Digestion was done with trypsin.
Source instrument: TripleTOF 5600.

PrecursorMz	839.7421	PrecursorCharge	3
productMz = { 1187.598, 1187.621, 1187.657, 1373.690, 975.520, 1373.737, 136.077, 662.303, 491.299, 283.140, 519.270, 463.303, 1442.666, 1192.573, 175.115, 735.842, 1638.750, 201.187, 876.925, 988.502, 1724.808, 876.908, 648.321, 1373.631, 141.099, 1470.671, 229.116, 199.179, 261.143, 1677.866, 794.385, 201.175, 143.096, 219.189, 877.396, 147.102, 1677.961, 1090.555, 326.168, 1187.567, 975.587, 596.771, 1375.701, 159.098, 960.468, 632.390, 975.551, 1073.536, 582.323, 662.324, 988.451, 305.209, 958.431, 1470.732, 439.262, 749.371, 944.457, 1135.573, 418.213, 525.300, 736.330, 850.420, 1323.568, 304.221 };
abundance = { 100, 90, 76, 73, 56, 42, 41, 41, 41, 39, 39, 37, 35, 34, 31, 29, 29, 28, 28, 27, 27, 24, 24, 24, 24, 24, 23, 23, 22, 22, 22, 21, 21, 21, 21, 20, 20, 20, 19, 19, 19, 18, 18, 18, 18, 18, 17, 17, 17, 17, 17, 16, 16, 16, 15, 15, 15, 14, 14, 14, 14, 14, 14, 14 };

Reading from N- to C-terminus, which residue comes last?
E, that is, glutamate.

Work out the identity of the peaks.
261.143 -> y2+ +IE, 525.300 -> b2+ +[iTRAQ8plex]-GY, 582.323 -> b3+ +G, 794.385 -> b5+ +PD, 1192.573 -> b9+, 662.303 -> b10++ +M, 1470.671 -> b11+ +F, 735.842 -> b11++, 1638.750 -> b13+ +PA, 876.908 -> b14++ +N, 958.431 -> b15++ +Y, 988.451 -> y18-NH3++, 136.077 -> imm. Y, 305.209 -> intact tag

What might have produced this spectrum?
[iTRAQ8plex]-GYGPDGHFGMFPANYVELIE
ID confidence: 99%
Alternative assignments: none in contention

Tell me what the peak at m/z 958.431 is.
Identity of m/z 958.431: b15++ - the first 15 residues (GYGPDGHFGMFPANY), charge 2+.

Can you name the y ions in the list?
y2.

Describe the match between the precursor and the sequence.
Expected m/z 839.7402; deviation +2.2 ppm.

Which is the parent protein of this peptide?
Drebrin like (A0ABI7X7M6), residues 608 to 627 (shared; other genes: 7).